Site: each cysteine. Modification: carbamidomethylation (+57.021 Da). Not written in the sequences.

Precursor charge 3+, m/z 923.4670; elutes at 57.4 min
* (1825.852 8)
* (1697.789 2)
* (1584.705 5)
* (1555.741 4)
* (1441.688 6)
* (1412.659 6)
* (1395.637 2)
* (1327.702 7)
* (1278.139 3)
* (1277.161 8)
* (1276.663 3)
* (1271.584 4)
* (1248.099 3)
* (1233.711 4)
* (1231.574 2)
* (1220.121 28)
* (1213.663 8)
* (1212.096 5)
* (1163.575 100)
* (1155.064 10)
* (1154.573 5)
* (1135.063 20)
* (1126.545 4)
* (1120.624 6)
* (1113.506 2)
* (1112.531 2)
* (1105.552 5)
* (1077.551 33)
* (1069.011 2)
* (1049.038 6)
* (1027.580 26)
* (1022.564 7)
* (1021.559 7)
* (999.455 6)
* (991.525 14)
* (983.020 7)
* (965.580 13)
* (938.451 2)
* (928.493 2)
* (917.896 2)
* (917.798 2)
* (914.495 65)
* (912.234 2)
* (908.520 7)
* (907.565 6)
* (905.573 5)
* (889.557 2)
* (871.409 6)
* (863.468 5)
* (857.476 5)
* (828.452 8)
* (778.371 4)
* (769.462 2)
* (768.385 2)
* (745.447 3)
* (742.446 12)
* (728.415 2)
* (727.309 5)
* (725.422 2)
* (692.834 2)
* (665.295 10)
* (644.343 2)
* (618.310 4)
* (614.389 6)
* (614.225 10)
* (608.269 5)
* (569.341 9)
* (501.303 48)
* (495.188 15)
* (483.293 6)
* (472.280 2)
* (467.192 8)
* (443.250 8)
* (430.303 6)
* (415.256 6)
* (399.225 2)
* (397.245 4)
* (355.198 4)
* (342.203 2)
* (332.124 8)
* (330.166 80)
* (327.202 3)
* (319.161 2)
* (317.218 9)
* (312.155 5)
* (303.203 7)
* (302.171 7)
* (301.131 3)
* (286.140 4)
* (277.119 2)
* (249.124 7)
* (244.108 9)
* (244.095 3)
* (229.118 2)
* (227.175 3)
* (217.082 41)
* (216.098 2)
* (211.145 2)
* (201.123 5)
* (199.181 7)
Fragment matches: 303.203 is y3; 501.303 is y5; 614.389 is y6; 742.446 is y7; 857.476 is y8; 914.495 is y9; 1027.580 is y10; 1213.663 is y11; 1327.702 is y12; 863.468 is y15^2; 991.525 is y17^2; 1049.038 is y18^2; 1077.551 is y19^2; 1135.063 is y20^2; 1163.575 is y21^2; 1220.121 is y22^2; 1276.663 is y23^2; 217.082 is b2; 330.166 is b3; 443.250 is b4; 1441.688 is b13; 1555.741 is b14; 778.371 is b14^2; 871.409 is b15^2; 483.293 is y5-H2O; 725.422 is y7-NH3; 983.020 is y17-NH3^2; 1126.545 is y20-NH3^2; 1154.573 is y21-H2O^2; 1155.064 is y21-NH3^2; 312.155 is b3-H2O; 1069.011 is b19-H2O^2; 302.171 is a3; 415.256 is a4; 917.798 is parent-NH3^3; 199.181 is internal-LL-CO; 201.123 is internal-DL-CO; 211.145 is internal-LP; 216.098 is internal-DQ-CO; 227.175 is internal-LL; 229.118 is internal-DL; 244.095 is internal-DQ; 286.140 is internal-LGD; 301.131 is internal-NW; 342.203 is internal-DLL; 355.198 is internal-PTGV; 399.225 is internal-DLLG
Peptide matches:
1) TDLLGDGDQQRLENWLGDQLPTGVK | confident, 99%
Modifications: none
Chemical formula: C119H190N34O42
Calculated monoisotopic mass: 2767.3777 Da
Error: +0.5 ppm
Share of listed intensity explained: 70%
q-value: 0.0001
From protein: CobW protein (cobW, Q55822)
Protein's organism: Synechocystis sp.

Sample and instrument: The sample under study is from Synechocystis sp. PCC 6803 substr. GT-I. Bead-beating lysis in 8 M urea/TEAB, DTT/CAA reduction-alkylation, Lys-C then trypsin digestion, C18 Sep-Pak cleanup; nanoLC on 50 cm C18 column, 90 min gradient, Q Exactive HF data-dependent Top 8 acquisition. Sample details: strain: PCC 6803 substrain GT-I; material: cells; medium: BG-11; setting: turbidostat photobioreactor, artificial day-night light regime, 7% CO2. Digestion was done with trypsin. Acquired on Q Exactive HF with HCD.